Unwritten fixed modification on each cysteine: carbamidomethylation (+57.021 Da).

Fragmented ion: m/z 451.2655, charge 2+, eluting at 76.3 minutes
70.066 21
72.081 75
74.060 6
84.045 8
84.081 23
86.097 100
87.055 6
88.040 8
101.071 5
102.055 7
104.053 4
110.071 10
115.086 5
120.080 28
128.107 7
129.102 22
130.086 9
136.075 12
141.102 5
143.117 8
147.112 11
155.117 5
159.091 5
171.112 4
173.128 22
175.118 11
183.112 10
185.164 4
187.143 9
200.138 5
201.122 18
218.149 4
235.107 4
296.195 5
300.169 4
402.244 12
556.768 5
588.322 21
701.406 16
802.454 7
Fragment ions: y1 = 175.118; y3 = 402.244; y4 = 588.322; y5 = 701.406; y6 = 802.454; b2 = 201.122; b2-H2O = 183.112; b3-H2O = 296.195; a2 = 173.128; int LW = 300.169; imm(V) = 72.081; imm(T) = 74.060; imm(L/I) = 86.097; imm(N) = 87.055; imm(W) = 159.091
Likeliest peptide: VTLWINR - 99%
Formula: C42H68N12O10
Mass error: -1.9 ppm
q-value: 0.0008
Neutral mass: 900.516 Da

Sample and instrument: This one is from Sparus aurata. Experimental condition: material: skin mucus; treatment: hypoxia. Protein cleavage by trypsin. Measurements were performed with Q Exactive as the instrument.